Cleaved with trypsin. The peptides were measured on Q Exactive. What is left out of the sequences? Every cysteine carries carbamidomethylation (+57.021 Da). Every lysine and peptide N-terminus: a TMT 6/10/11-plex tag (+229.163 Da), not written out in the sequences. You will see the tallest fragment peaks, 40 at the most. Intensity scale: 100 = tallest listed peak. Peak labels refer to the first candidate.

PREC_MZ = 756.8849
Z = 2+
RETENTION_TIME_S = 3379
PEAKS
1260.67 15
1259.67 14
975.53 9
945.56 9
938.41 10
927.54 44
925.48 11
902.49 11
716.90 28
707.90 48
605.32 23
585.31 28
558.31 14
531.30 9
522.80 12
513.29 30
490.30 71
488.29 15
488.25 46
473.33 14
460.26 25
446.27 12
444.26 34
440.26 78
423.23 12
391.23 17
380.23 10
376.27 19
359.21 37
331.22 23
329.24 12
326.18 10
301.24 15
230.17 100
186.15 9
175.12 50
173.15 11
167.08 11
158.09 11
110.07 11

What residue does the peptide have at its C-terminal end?
Arginine, written R.

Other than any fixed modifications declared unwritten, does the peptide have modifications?
Yes. Modification(s): phosphorylation on T7.

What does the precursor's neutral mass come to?
The neutral mass is 1511.755 Da, from (m/z − 1.00728) × 2.

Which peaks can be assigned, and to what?
  158.09 y1-NH3
  175.12 y1
  230.17 whole tag
  326.18 y3-NH3
  331.22 a1
  359.21 b1
  423.23 y4-NH3
  440.26 y4
  460.26 a2
  488.25 b2
  585.31 b3
  707.90 precursor-H3PO4++
  927.54 y9-H3PO4
  975.53 b7-H3PO4

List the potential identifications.
EEPPPLT(+79.97)PPAR
P(correct): 0.99
Next best: none in contention

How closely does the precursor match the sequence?
The calculated m/z comes out at 756.8867, for an error of -2.3 ppm.

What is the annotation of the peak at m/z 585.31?
The signal at m/z 585.31 is annotated b3: the first 3 residues (EEP), charge 1+.

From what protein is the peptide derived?
182 kDa tankyrase-1-binding protein (TNKS1BP1, Q9C0C2), residues 125 to 135.

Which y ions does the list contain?
y1 and y4.